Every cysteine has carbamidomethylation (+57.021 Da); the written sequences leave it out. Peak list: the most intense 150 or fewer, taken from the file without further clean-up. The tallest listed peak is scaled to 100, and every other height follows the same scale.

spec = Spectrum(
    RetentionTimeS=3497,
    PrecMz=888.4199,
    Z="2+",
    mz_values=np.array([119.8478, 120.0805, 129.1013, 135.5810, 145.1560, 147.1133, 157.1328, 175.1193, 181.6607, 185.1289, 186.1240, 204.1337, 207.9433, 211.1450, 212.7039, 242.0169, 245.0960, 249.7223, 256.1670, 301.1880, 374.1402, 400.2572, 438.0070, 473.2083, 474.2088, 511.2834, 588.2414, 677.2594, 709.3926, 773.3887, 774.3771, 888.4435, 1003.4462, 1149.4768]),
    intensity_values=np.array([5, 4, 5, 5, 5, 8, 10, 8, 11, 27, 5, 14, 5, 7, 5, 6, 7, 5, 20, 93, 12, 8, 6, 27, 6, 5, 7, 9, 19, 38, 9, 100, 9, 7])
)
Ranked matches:
* LAAAGGSSCLDPM[+15.9949]EVPGK [highly likely, 90%]
Chemical formula: C73H122N20O27S2 | Precursor mass error: +1.3 ppm | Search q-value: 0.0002 | Organism: Mycobacterium tuberculosis | Observed mass: 1774.825 Da | Residues the ladder does not order: L1-A2, A4-D11, P12-E14
Labelled peaks: 147.1133 = y1, 204.1337 = y2, 301.1880 = y3, 400.2572 = y4, 773.3887 = y7, 185.1289 = b2, 256.1670 = b3, 1003.4462 = b11, 129.1013 = y1-H2O, 186.1240 = y2-H2O, 709.3926 = y7-CH4SO, 157.1328 = a2, 245.0960 = internal PM[+15.9949], 374.1402 = internal PM[+15.9949]E, 473.2083 = internal LDPM[+15.9949], 474.2088 = internal LDPM[+15.9949] M+1

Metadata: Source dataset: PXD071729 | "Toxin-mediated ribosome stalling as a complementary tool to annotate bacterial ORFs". Origin (species): Mycobacterium tuberculosis H37Rv. Enzyme: trypsin. Data were collected on Orbitrap Eclipse.